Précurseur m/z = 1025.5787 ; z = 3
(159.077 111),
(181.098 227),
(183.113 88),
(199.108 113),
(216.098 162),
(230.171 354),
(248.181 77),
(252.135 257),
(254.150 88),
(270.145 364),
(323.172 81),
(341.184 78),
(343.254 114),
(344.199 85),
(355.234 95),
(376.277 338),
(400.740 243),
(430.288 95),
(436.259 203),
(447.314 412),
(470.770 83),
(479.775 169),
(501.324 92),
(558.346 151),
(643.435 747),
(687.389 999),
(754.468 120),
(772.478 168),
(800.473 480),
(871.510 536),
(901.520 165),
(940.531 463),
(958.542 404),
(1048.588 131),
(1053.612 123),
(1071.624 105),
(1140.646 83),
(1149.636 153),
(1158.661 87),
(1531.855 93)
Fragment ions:
376.277 y1 +K[TMT6plex]
447.314 y2 +A
643.435 y4 +PV
772.478 y5 +E
901.520 y6 +E
1048.588 y7 +F
1149.636 y8 +T
1531.855 y12
343.254 b1 +[TMT6plex]-L
430.288 b2 +S
501.324 b3 +A
558.346 b4 +G
687.389 b5 +E
800.473 b6 +L
871.510 b7 +A
958.542 b8 +S
1071.624 b9 +L
1158.661 b10 +S
754.468 y5-H2O
940.531 b8-H2O
1053.612 b9-H2O
1140.646 b10-H2O
159.077 SA internal
181.098 PT-H2O internal
199.108 PT internal
216.098 SQ internal
252.135 PTA-H2O internal
270.145 PTA internal
230.171 tag ion
Assignment: [TMT6plex]-LSAGELASLSASQVPTALTFEEPVAK[TMT6plex]
Estimated confidence: very high, 99%
PTMs: a TMT 6/10/11-plex tag on the N-terminus and a TMT 6/10/11-plex tag on K26 | Molecular formula: C132[13C]8H230N30[15N]2O44 | Precursor mass error: +6.2 ppm | Explained intensity: 86% | Precursor neutral mass: 3073.714 Da | Order taken from the database: A11-V14, P15-L18, P23-V24

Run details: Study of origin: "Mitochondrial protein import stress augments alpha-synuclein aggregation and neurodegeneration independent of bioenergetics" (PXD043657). Species of origin: Mus musculus. Triton X-100 insoluble spinal cord fraction, EasyPep trypsin/Lys-C digestion, TMT labelling, pooled, high-pH reversed-phase fractionation into 8 fractions, 135 min nanoLC gradient, Orbitrap Fusion Lumos, MS2 at 50k resolution. Sample conditions: material: spinal cord, Triton X-100 insoluble fraction; extract: 0.5% Triton X-100 insoluble fraction. Proteolytic enzyme: trypsin. Instrument: Orbitrap Fusion Lumos.